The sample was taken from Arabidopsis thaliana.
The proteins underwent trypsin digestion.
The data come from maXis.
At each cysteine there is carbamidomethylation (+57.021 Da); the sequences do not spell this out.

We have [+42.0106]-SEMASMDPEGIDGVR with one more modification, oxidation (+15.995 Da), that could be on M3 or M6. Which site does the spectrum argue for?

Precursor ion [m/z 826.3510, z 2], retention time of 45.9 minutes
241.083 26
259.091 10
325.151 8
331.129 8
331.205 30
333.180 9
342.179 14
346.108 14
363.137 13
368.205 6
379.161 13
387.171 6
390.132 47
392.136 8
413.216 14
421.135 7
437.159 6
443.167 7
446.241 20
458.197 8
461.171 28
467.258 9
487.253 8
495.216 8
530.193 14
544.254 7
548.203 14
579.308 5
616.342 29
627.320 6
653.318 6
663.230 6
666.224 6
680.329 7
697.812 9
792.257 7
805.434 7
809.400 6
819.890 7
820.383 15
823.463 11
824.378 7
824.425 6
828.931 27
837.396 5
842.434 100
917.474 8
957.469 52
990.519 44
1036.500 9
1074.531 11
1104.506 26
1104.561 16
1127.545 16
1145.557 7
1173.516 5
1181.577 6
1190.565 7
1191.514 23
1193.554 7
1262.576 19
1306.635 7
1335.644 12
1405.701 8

The ion evidence from b3 at 390.132, b4 at 461.171 and y10 at 1104.506 matches a modified M6 and not a modification on M3. The site is M6, and the peptide is written [+42.0106]-SEMASM[+15.9949]DPEGIDGVR.

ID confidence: very strong, 99%
Peak assignments:
241.083	b2-H2O
259.091	b2
331.205	y3
390.132	b3
413.216	y8-NH3++
443.167	b4-H2O
446.241	y4
461.171	b4
530.193	b5-H2O
548.203	b5
616.342	y6
792.257	b7-H2O
824.425	y8-H2O
842.434	y8
957.469	y9
1104.506	y10
1173.516	y11-H2O
1191.514	y11
1262.576	y12